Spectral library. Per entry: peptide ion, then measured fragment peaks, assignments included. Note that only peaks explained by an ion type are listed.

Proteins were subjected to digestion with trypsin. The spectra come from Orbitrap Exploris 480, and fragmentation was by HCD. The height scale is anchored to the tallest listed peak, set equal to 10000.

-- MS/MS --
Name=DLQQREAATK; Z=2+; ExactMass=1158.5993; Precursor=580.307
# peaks
129.1022;6580 "y1-18",130.0862;5442 "y1-17",147.1127;8539 "y1",201.1231;9659 "a2",229.1178;2243 "b2",230.1497;1926 "y2-18"
248.1601;6594 "y2",301.1868;344 "y3-18",319.1972;1846 "y3",357.1753;704 "b3",385.6917;848 "b6^2+",390.2340;1546 "y4"
421.2114;903 "b7^2+",456.7297;366 "b8^2+",457.2465;775 "y8-18^2+",457.7375;1039 "y8-17^2+",466.2510;2834 "y8^2+",513.7870;717 "y9-18^2+"
514.2802;485 "y9-17^2+",519.2756;402 "y5",522.7930;4412 "y9^2+",571.3016;3177 "precursor-18^2+",641.3384;939 "b5",658.3547;372 "y6-17"
675.3812;1425 "y6",742.3855;1084 "a6",770.3765;2157 "b6",785.4276;739 "y7-18",786.4163;1011 "y7-17",803.4374;2604 "y7"
813.4219;1675 "a7",824.3880;354 "b7-17",841.4151;3667 "b7",884.4578;5024 "a8",895.4217;632 "b8-17",912.4527;10000 "b8"
931.4946;4012 "y8",985.5046;2584 "a9",995.4900;1766 "b9-18",1013.5001;5338 "b9"
Reliability: firm

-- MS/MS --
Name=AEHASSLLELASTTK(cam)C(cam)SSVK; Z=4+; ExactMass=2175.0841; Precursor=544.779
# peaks
129.1021;2417 "y1-18",130.0862;2422 "y1-17",147.1128;3330 "y1",157.1332;1825 "LA-28 internal",185.1284;1229 "LA internal",215.1388;6436 "LE-28 internal"
225.1236;817 "LE-18 internal",243.1335;5537 "LE internal",246.1809;926 "y2",296.1615;735 "ELA-18 internal",314.1720;735 "ELA internal",338.1459;3181 "b3"
356.2178;649 "LLE internal",409.1827;3184 "b4",420.2453;1044 "y4",433.7227;1608 "y7^2+",475.2438;914 "y8-18^2+",484.2468;3191 "y8^2+"
496.2126;1522 "b5",518.7587;776 "y9-18^2+",527.7633;7910 "y9^2+",554.2781;951 "y10-18^2+",555.2527;654 "a6",563.2820;10000 "y10^2+"
565.2363;4731 "b6-18",580.2738;2737 "y5",583.2466;4121 "b6",619.8231;5425 "y11^2+",668.3381;2107 "a7",675.3397;3335 "y12-18^2+"
678.3204;9395 "b7-18",684.3455;3586 "y12^2+",696.3314;7124 "b7",740.8880;979 "y13^2+",765.3918;2649 "y6",809.4172;3176 "b8"
866.4379;3679 "y7",938.4577;3057 "b9",967.4875;2529 "y8",1054.5181;4241 "y9",1125.5564;2732 "y10"
Reliability: good

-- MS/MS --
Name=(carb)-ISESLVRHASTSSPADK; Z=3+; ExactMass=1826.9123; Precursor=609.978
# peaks
129.1022;10000 "a1",130.0862;632 "y1-17",147.1127;1543 "y1",157.0970;2365 "b1",173.1285;340 "SL-28 internal",189.0872;214 "ST internal"
201.1233;447 "SL internal",217.0819;391 "SE internal",226.1181;451 "b2-18",244.1288;587 "b2",262.1392;972 "y2",284.1236;760 "PAD internal"
304.1140;241 "SES internal",412.2190;196 "y4-18",430.2290;1908 "y4",442.1919;295 "b4-18",483.2632;348 "b8^2+",485.9238;261 "y14^3+"
517.2598;426 "y5",518.7803;261 "b9^2+",557.9478;551 "y16^3+",578.7894;501 "y11^2+",628.3229;1177 "y12^2+",684.8641;845 "y13^2+"
690.8477;210 "b13-18^2+",705.3395;444 "y7",728.3815;2573 "y14^2+",783.8953;486 "b15^2+",792.3733;1207 "y8",792.9008;1761 "y15^2+"
827.4144;942 "y16-18^2+",836.4177;7700 "y16^2+",841.4114;312 "b16^2+",863.4069;433 "y9",965.5184;197 "b8",1000.4694;329 "y10"
Reliability: good

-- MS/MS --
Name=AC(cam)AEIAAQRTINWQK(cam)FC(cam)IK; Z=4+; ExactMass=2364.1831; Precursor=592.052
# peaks
129.1024;1155 "y1-18",130.0864;943 "y1-17",133.0431;1669 "immonium C(cam)",147.1129;1449 "y1",159.0917;2729 "immonium W",173.0918;3341 "AE-28 internal"
197.1282;640 "TI-18 internal",201.0868;5757 "AE internal",204.0799;6799 "a2",215.1387;2376 "TI internal",232.0747;6416 "b2",260.1970;565 "y2"
303.1134;1021 "b3",314.1696;1529 "AEI internal",361.1183;1209 "C(cam)AE internal",420.2270;1751 "y3",567.2977;2408 "y4",607.6588;784 "y14^3+"
607.9916;1385 "y14^3+ M+1",645.3541;1652 "y15^3+",688.3658;555 "y16^3+",712.0432;772 "y17^3+",752.4124;2719 "y5",767.3992;553 "y11-17^2+"
839.9480;1217 "y12^2+",863.4493;786 "y6-17",866.9541;537 "y13-17^2+",867.4534;1044 "y13-17^2+ M+1",875.4637;3970 "y13^2+",880.4680;2034 "y6"
902.4714;1477 "y14-17^2+",910.9823;10000 "y14^2+",967.5269;3397 "y15^2+",968.0261;4744 "y15^2+ M+1",1023.5450;562 "y16-17^2+",1032.0511;1040 "y16^2+"
1066.5474;978 "y7",1180.5907;654 "y8",1181.5939;661 "y8 M+1"
Reliability: good

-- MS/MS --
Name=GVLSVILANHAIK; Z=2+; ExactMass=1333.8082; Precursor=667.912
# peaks
129.1023;5044 "a2",130.0863;759 "y1-17",147.1128;1508 "y1",157.0971;3364 "b2",159.1128;776 "SV-28 internal",173.1285;503 "LS-28 internal"
185.1647;628 "VL-28 internal",187.1077;755 "SV internal",201.1233;1554 "LS internal",209.1031;390 "HA internal",213.1597;399 "VL internal",260.1964;581 "y2"
270.1810;2499 "b3",282.1813;1880 "VLS-18 internal",300.1918;1171 "VLS internal",323.1467;856 "ANH internal",331.2342;730 "y3",339.2027;4185 "b4-18"
357.2132;1940 "b4",394.1833;1031 "ANHA internal",413.2751;470 "LSVI internal",428.2869;512 "a5",436.2301;797 "LANH internal",438.2709;2318 "b5-18"
440.2741;783 "y8^2+",456.2813;866 "b5",468.2925;1499 "y4",533.3248;870 "y10^2+",551.3558;575 "b6-18",582.3358;1855 "y5"
589.8668;712 "y11^2+",636.3467;436 "y6-17",653.3735;4897 "y6",749.4310;590 "y7-17",766.4573;7827 "y7",862.5175;867 "y8-17"
879.5410;10000 "y8",978.6100;3276 "y9",1048.6188;674 "y10-17",1065.6417;5747 "y10",1075.6328;419 "b11",1178.7256;1261 "y11"
Reliability: firm

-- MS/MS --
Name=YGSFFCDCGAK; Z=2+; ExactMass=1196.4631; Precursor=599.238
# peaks
120.0807;3560 "immonium F",129.1021;2301 "y1-18",130.0860;898 "y1-17",136.0756;10000 "immonium Y",147.1129;1388 "y1",193.0971;1115 "a2"
218.1499;397 "y2",221.0917;2744 "b2",267.1489;275 "FF-28 internal",275.1713;578 "y3",290.1138;911 "b3-18",295.1452;271 "FF internal"
308.1243;1180 "b3",378.1799;1530 "y4",480.1929;255 "y9-18^2+",493.2076;795 "y5",596.2165;2268 "y6",725.2761;290 "y7-18"
743.2851;3677 "y7",890.3502;1343 "y8",977.3871;1473 "y9",1016.4031;334 "y10-18",1034.4066;2634 "y10"
Reliability: firm